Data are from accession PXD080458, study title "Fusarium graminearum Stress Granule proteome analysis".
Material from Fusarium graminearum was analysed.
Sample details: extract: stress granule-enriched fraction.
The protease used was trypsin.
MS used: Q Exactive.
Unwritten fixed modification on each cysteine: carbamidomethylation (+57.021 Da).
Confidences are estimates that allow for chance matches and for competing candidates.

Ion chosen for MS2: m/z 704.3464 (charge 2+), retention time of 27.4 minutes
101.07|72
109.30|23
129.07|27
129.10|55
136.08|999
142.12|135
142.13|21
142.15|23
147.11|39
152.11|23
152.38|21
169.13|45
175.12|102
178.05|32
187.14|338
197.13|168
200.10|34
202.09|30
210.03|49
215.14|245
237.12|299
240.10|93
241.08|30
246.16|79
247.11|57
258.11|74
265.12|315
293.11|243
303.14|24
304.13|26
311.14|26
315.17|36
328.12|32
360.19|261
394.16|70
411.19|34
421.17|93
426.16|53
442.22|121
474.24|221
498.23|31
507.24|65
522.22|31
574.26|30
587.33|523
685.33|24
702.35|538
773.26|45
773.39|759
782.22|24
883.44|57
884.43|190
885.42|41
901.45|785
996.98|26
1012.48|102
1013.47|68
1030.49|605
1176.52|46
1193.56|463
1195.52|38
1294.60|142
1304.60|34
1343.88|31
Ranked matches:
* ITYEQADLNNAR: almost certain
Modifications: none | Elemental formula: C59H94N18O22 | Share of listed intensity explained: 86% | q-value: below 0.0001
Matched peaks: 101.07 imm. Q | 136.08 imm. Y | 175.12 y1 | 187.14 a2 | 197.13 b2-H2O | 200.10 internal QA | 215.14 b2 | 237.12 internal TY-CO | 240.10 internal EQ-H2O | 246.16 y2 | 247.11 internal TY-H2O | 258.11 internal EQ | 265.12 internal TY | 293.11 internal YE | 394.16 internal TYE | 421.17 internal YEQ | 442.22 y8-H2O²⁺ | 474.24 y4 | 507.24 b4 | 522.22 internal TYEQ | 587.33 y5 | 685.33 y6-NH3 | 702.35 y6 | 773.39 y7 | 883.44 y8-H2O | 884.43 y8-NH3 | 901.45 y8 | 1012.48 y9-H2O | 1013.47 y9-NH3 | 1030.49 y9 | 1176.52 y10-NH3 | 1193.56 y10 | 1294.60 y11